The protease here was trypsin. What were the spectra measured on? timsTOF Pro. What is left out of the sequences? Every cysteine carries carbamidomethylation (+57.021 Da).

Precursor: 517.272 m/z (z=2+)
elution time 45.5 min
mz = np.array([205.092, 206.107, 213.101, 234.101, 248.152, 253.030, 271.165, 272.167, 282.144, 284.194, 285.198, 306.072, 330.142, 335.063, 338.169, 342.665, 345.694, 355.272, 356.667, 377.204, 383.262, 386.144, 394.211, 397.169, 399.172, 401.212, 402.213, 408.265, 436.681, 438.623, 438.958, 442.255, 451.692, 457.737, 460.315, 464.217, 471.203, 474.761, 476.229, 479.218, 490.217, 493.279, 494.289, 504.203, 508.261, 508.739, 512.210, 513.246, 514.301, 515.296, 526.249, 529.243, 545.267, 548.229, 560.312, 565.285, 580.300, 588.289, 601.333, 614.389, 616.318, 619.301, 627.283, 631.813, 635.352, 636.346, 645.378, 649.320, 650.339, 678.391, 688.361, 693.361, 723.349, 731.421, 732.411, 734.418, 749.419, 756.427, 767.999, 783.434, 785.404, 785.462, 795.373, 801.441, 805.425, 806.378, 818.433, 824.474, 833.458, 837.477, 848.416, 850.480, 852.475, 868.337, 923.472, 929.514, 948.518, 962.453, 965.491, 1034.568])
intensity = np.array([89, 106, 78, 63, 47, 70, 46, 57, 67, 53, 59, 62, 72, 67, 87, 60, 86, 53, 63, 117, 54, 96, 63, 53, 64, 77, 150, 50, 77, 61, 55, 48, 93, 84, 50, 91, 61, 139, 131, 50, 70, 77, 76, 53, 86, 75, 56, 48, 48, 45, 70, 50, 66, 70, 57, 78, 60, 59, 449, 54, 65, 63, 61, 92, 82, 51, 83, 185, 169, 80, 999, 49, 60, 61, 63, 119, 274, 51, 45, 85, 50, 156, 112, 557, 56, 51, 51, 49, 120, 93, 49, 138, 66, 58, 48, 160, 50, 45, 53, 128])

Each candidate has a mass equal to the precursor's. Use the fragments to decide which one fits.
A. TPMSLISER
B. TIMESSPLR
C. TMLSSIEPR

C: TMLSSIEPR. Match counts for b and y ions: 1 for A, 1 for B and 6 for C.

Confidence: 99%
Annotated peaks: 272.167 [y(2)]; 401.212 [y(3)]; 514.301 [y(4)]; 601.333 [y(5)]; 688.361 [y(6)]; 801.441 [y(7)]; 783.434 [y(7)-H2O]; 457.737 [y(8)-H2O++]; 508.261 [p-H2O++]